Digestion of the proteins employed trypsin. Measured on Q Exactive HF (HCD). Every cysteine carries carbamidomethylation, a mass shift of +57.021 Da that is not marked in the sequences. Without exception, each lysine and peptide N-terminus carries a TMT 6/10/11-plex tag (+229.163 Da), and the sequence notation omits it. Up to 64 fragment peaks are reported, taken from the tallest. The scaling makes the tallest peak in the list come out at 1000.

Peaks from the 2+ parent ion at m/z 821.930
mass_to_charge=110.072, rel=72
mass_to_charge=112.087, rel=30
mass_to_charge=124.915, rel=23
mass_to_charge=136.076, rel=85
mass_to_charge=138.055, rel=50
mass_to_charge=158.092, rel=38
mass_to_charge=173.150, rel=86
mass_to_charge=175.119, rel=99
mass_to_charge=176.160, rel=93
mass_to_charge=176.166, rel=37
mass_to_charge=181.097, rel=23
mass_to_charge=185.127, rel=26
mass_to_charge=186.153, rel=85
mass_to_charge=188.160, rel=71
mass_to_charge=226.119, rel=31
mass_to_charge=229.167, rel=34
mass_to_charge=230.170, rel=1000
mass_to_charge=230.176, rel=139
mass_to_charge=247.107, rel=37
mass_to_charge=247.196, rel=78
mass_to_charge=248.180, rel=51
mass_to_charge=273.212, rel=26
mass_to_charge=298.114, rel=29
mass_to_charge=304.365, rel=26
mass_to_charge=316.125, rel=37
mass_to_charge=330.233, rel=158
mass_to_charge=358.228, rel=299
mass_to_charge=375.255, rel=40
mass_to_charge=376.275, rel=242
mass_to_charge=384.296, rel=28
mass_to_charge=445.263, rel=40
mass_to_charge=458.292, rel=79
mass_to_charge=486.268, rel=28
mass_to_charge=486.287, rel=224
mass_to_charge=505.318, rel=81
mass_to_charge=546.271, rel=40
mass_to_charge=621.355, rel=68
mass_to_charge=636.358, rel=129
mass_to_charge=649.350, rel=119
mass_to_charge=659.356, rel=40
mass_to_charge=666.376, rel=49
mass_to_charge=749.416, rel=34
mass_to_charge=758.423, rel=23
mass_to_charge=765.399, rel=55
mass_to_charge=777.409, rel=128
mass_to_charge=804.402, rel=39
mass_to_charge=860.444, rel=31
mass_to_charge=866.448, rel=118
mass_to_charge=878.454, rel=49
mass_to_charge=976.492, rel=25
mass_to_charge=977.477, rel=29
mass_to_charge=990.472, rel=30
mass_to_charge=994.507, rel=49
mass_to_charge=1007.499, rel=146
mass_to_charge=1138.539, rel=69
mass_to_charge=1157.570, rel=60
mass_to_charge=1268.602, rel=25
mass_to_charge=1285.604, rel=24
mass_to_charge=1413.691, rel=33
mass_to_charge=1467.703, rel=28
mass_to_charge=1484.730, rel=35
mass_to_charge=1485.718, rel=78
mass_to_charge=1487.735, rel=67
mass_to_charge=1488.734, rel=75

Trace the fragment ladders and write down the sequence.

Since the precursor at m/z 821.930 has charge 2+, its neutral mass is 1641.845 Da.

y-ion ladder, read starting at the C-terminus, from H2O plus a proton (19.018):
y1 376.275: +357.257 = K(+229.16)
y2 505.318: +129.043 = E
y3 636.358: +131.040 = M
y4 765.399: +129.041 = E
y5 866.448: +101.049 = T
y6 994.507: +128.059 = Q
y7 1157.570: +163.063 = Y
Between the last y ion and the whole peptide (MH+): 485.28 = perhaps Q + Q, after taking off the terminal +229.16

b series, N-terminal residue first, counted from a proton (1.007):
b1 358.228: +357.221 = Q with the terminal +229.16
b2 486.287: +128.059 = Q
b3 649.350: +163.063 = Y
b4 777.409: +128.059 = Q
b5 878.454: +101.045 = T
b6 1007.499: +129.045 = E
b7 1138.539: +131.040 = M
From the last b ion to the whole peptide (MH+, less water): 486.30 = a gap, perhaps E + K(+229.16)

The peptide matched here is QQYQTEMEK; its mass is calculated as 1641.844 Da.

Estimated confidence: firm
Ions assigned: 376.275 (y1), 505.318 (y2), 636.358 (y3), 765.399 (y4), 866.448 (y5), 994.507 (y6), 1157.570 (y7), 358.228 (b1), 486.287 (b2), 649.350 (b3), 777.409 (b4), 878.454 (b5), 1007.499 (b6), 1138.539 (b7), 976.492 (y6-H2O), 977.477 (y6-NH3), 1268.602 (y8-NH3), 860.444 (b5-H2O), 990.472 (b6-NH3), 330.233 (a1), 458.292 (a2), 621.355 (a3), 749.416 (a4), 136.076 (imm. Y), 230.170 (intact tag)